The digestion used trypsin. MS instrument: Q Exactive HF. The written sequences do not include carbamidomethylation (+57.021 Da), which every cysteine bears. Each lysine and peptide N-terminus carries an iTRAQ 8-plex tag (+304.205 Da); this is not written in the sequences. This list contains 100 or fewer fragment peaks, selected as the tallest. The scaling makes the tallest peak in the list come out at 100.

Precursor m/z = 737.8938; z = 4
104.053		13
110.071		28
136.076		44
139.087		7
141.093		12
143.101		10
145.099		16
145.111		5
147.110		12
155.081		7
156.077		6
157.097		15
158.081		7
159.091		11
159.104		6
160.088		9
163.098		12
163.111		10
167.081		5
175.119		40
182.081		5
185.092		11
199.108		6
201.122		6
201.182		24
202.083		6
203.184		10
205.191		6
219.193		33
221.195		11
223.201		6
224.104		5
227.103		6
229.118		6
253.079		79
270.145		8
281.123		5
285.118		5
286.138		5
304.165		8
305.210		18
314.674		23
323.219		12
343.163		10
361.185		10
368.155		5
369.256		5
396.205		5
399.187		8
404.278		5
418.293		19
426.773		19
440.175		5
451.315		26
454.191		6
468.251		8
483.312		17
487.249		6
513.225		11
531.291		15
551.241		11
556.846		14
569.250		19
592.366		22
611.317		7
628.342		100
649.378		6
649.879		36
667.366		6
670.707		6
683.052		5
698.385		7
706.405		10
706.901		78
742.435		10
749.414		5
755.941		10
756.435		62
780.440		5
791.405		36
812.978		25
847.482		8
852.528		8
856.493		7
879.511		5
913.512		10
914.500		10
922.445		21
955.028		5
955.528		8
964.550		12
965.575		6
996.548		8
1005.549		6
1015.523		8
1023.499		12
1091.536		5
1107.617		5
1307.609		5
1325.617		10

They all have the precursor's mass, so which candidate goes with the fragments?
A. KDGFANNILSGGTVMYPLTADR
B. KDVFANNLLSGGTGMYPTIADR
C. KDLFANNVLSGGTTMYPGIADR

Answer: C

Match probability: 99%
Fragment assignments: 628.34 -> y6, 136.08 -> imm(Y), 175.12 -> y1, 791.41 -> y7, 314.67 -> y6^2+, 592.37 -> b5^2+, 922.45 -> y8, 426.77 -> b2^2+, 305.21 -> intact tag, 483.31 -> b3^2+, 531.29 -> y5, 556.85 -> b4^2+, 104.05 -> imm(M), 1023.50 -> y9, 755.94 -> b8^2+, 706.41 -> b7^2+, 361.19 -> y3, 1325.62 -> y13, 955.53 -> b13-NH3^2+ 13C, 852.53 -> b2, 847.48 -> b10-NH3^2+, 611.32 -> y6-NH3, 649.38 -> b6^2+, 1005.55 -> b14-NH3^2+, 202.08 -> internal SGG, 1307.61 -> y13-H2O, 955.03 -> b13-NH3^2+, 369.26 -> b1^2+, 396.21 -> y7^2+